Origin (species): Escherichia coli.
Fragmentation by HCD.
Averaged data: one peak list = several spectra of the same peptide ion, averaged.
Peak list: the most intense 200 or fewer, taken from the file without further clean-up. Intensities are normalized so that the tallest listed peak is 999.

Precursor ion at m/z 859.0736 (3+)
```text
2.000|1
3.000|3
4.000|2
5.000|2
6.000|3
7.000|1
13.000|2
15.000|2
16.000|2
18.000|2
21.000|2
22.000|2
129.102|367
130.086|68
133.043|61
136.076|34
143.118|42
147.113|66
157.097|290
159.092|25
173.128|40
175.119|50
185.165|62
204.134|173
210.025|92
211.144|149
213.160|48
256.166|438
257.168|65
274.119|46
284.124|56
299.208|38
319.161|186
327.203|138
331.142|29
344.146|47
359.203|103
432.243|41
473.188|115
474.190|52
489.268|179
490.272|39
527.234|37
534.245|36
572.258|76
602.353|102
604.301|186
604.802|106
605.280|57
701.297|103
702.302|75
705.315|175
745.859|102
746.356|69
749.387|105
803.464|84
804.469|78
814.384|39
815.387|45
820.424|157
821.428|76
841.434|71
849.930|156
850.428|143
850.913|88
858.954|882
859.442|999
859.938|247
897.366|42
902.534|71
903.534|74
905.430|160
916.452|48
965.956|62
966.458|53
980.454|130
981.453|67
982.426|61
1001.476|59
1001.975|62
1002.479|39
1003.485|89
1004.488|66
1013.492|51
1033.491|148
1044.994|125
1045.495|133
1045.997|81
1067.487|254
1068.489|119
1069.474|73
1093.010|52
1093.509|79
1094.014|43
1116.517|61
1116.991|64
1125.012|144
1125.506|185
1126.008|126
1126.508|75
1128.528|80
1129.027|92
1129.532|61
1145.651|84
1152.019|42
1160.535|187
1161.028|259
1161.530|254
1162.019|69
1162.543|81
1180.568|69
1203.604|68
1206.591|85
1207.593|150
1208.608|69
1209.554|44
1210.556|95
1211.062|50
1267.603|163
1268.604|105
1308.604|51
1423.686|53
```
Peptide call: GVVAC[+57.0215]SAGNHAQGVSLSC[+57.0215]AM[+15.9949]LGIDGK
Est. probability: 0.99
Chemical formula: C104H175N33O37S3; Theoretical neutral mass: 2574.1989 Da
Peak labels: 129.102 a2 | 130.086 y1-NH3 | 133.043 immonium C(cam) | 147.113 y1 | 157.097 b2 | 204.134 y2 | 256.166 b3 | 257.168 b3 M+1 | 299.208 a4 | 319.161 y3 | 327.203 b4 | 331.142 int. VAC[+57.0215] | 432.243 y4 | 489.268 y5 | 490.272 y5 M+1 | 534.245 y10++ | 602.353 y6 | 605.280 b13++ | 745.859 b16-H2O++ | 746.356 b16-H2O++ M+1 | 749.387 y7 | 820.424 y8 | 821.428 y8 M+1 | 916.452 y9-CH4SO | 965.956 y19++ | 966.458 y19++ M+1 | 980.454 y9 | 981.453 y9 M+1 | 1001.476 y20++ | 1001.975 y20++ M+1 | 1002.479 y20++ M+2 | 1003.485 y10-CH4SO | 1004.488 y10-CH4SO M+1 | 1044.994 y21++ | 1045.495 y21++ M+1 | 1045.997 y21++ M+2 | 1067.487 y10 | 1068.489 y10 M+1 | 1069.474 y10 M+2 | 1093.010 y22-CH4SO++ | 1093.509 y22-CH4SO++ M+1 | 1094.014 y22-CH4SO++ M+2 | 1125.012 y22++ | 1125.506 y22++ M+1 | 1126.008 y22++ M+2 | 1126.508 y22++ M+3 | 1128.528 y23-CH4SO++ | 1129.027 y23-CH4SO++ M+1 | 1129.532 y23-CH4SO++ M+2 | 1152.019 y23-NH3++ | 1160.535 y23++ | 1161.028 y23++ M+1 | 1161.530 y23++ M+2 | 1162.019 y23++ M+3 | 1180.568 y11 | 1203.604 y12-CH4SO | 1209.554 b13 | 1267.603 y12 | 1268.604 y12 M+1 | 1308.604 b14 | 1423.686 y14